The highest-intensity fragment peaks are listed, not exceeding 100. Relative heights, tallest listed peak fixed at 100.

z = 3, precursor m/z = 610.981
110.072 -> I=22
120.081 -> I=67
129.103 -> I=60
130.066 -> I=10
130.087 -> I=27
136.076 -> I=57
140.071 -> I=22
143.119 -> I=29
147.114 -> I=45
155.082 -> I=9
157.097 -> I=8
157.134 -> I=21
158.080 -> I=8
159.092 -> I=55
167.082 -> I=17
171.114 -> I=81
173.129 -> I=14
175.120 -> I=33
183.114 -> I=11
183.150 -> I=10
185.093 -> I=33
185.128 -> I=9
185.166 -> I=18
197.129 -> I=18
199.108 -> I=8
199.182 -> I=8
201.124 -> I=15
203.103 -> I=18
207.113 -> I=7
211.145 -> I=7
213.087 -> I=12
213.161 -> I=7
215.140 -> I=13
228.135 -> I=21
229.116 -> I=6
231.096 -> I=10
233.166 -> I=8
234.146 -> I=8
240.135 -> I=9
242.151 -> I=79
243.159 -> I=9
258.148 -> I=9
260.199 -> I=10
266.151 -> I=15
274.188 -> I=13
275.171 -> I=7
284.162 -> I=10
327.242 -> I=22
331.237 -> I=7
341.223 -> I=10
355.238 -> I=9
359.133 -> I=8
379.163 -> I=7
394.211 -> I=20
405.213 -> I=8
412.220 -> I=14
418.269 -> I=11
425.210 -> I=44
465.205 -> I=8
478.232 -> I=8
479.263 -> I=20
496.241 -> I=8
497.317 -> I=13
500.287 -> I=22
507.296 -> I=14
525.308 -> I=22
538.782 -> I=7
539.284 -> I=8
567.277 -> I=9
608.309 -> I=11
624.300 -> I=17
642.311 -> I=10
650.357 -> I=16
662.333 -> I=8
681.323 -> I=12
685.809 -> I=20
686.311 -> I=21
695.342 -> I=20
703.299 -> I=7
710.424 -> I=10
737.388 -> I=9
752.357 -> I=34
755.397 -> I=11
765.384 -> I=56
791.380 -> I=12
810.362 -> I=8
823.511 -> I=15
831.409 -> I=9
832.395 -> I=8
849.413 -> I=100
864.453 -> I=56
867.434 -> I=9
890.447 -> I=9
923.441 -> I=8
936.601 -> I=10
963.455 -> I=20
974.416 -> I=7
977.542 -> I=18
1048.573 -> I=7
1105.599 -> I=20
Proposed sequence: ETPSVAGIINPGSEGFQK [99%]
Modifications: none
Matched intensity: 36%
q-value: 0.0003
Observed mass: 1829.921 Da
Residues whose order the peaks leave open: E1-T2, P3-G7, G15-F16
Interpreted peaks:
849.413  y8
120.081  immonium F
129.103  y1-H2O
147.114  y1
425.210  y8²⁺
752.357  y7
130.087  y1-NH3
525.308  internal PSVAGI
228.135  internal VAG
963.455  y9
695.342  y6
479.263  y4
203.103  a2
624.300  b7-H2O
266.151  internal PSV-H2O
412.220  internal PSVAG
213.087  b2-H2O
608.309  y5
755.397  b8
642.311  b7
284.162  internal PSV
231.096  b2
567.277  b6-H2O
831.409  y8-H2O
258.148  y2-NH3
737.388  b8-H2O
240.135  y4²⁺
496.241  b5-H2O
405.213  y3-NH3
275.171  y2
Likely also present: LGALVDTMSALK, 2+, precursor 609.84. Ions: b2 171.114, b3 242.151, y2 260.199, y3 331.237, b4 355.238, y4 418.269, y6 650.357, y7 765.384, y8 864.453, y9 977.542, y10 1048.573, y11 1105.599

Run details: Cleavage enzyme: trypsin. Fragmentation method: HCD.